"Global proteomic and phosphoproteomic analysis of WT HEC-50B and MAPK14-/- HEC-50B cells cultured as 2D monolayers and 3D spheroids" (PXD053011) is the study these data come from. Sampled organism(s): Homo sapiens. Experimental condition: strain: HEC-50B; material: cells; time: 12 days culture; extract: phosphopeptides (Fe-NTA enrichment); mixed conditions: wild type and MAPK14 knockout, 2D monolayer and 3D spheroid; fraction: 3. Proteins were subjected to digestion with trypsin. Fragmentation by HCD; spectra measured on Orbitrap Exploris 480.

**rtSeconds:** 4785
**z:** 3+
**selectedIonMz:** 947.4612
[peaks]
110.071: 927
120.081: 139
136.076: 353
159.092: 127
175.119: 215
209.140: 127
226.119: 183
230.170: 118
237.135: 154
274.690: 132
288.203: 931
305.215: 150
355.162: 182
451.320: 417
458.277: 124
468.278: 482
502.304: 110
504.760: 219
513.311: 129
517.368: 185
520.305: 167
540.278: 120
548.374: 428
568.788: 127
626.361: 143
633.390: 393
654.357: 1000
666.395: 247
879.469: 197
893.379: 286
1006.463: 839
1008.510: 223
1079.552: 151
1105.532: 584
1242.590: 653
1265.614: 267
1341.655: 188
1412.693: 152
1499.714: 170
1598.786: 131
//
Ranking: {"(+304.21)-YWPQEAGEYAVHVLC(+57.02)NSEDIR": "99%"}
PTMs: a TMTpro tag on the N-terminus and carbamidomethylation on C15
Molecular formula: C120[13C]7H187N31[15N]2O39S
Precursor error: +2.0 ppm
Explained intensity: 74%
Backbone bonds with an ion: 14 of 20
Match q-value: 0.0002
Source protein: Filamin-A (FLNA, P21333)
Organism: Homo sapiens
Measured neutral mass: 2839.362 Da
Order taken from the database: P3-Q4, G7-E8, C15-D19
Peak identities: 175.119 -> y1 | 288.203 -> y2 | 893.379 -> y7 | 1006.463 -> y8 | 1105.532 -> y9 | 1242.590 -> y10 | 1341.655 -> y11 | 1412.693 -> y12 | 468.278 -> b1 | 654.357 -> b2 | 879.469 -> b4 | 1008.510 -> b5 | 1079.552 -> b6 | 1265.614 -> b8 | 1499.714 -> b10 | 1598.786 -> b11 | 626.361 -> a2 | 209.140 -> int. VH-CO | 226.119 -> int. PQ | 237.135 -> int. VH | 355.162 -> int. PQE | 110.071 -> immonium H | 136.076 -> immonium Y | 159.092 -> immonium W | 305.215 -> tag ion